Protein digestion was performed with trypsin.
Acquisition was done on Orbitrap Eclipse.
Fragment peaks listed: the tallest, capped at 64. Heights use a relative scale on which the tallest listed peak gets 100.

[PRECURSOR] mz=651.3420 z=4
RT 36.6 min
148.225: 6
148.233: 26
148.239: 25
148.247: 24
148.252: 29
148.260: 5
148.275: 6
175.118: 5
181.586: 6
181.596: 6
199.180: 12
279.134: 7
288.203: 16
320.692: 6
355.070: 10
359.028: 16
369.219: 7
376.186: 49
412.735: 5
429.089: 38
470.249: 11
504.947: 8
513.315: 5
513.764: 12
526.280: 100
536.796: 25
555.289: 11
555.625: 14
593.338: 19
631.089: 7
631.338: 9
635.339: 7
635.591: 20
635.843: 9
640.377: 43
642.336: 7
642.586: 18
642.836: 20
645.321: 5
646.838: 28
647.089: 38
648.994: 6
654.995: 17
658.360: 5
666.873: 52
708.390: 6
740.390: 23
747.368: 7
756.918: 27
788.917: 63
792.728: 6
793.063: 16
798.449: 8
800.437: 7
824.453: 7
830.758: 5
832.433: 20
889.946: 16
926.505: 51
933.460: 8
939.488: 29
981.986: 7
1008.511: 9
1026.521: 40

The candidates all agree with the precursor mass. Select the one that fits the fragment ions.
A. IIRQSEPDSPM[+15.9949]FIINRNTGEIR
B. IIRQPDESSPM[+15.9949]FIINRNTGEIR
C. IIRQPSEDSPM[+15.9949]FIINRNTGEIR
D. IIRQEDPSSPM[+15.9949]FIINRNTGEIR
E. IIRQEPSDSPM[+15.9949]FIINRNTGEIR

E, IIRQEPSDSPM[+15.9949]FIINRNTGEIR. The b and y ions that match come to 18 for A, 15 for B, 18 for C, 19 for D and 23 for E.

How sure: firm, 99%
Labelled peaks:
175.118	y1
199.180	a2
288.203	y2
320.692	b5^2
369.219	b6^2
412.735	b7^2
470.249	b8^2
513.764	b9^2
526.280	y13^3
536.796	y9^2
555.289	y14^3
555.625	y14^3 isotope
593.338	y10^2
635.339	precursor-CH4SO^4
635.591	precursor-CH4SO^4 isotope
635.843	precursor-CH4SO^4 2nd isotope
640.377	b5
646.838	precursor-H2O^4
647.089	precursor-NH3^4
654.995	y17^3
658.360	y11-NH3^2
666.873	y11^2
708.390	y12-CH4SO^2
740.390	y12^2
756.918	y13-CH4SO^2
788.917	y13^2
792.728	y20^3
793.063	y20^3 isotope
800.437	y14-CH4SO^2
832.433	y14^2
889.946	y15^2
933.460	y16^2
939.488	b8
981.986	y17^2
1008.511	b9-H2O
1026.521	b9